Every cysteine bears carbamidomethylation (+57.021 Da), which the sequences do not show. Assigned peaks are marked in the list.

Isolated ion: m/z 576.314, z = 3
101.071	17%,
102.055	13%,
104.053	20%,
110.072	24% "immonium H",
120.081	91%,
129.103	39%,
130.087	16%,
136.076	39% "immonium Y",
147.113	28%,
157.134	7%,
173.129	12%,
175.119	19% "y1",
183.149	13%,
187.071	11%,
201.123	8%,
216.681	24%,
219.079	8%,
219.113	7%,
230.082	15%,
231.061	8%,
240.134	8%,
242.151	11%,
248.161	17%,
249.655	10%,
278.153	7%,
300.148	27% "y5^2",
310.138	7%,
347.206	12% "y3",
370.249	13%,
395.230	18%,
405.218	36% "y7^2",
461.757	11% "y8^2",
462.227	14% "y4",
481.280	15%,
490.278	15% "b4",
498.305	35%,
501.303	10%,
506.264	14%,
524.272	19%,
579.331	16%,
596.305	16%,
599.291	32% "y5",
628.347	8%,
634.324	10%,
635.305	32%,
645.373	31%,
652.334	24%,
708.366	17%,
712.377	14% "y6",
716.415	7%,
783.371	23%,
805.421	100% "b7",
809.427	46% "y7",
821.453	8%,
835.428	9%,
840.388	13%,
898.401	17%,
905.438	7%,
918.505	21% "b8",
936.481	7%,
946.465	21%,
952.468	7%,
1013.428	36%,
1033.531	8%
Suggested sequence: RGLYLSDIPLHDATR (very strong)
Mods: none
Backbone bonds with an ion: 8 of 14
Protein match: Guanylate cyclase soluble subunit beta-1 (GUCY1B1, Q02153)
Protein positions: 336-350
Protein's organism: Homo sapiens
Apparently also in the isolation window: KQIQFADDMQEFTK (3+), giving y1 at 147.113, y2 at 248.161, y3 at 395.230, b4 at 498.305, y4 at 524.272, b5 at 645.373, y5 at 652.334, y6 at 783.371, y7 at 898.401, b8 at 946.465, y8 at 1013.428

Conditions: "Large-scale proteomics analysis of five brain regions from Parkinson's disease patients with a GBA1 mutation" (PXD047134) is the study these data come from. organism=Homo sapiens. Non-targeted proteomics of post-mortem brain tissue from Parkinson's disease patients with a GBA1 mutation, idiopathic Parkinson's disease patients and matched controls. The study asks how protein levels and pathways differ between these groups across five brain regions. The sample: material: brain tissue; clinical group: idiopathic Parkinson's disease. Peptides were produced with trypsin as the protease. The fragmentation method was HCD, and the measurements were made on Q Exactive HF.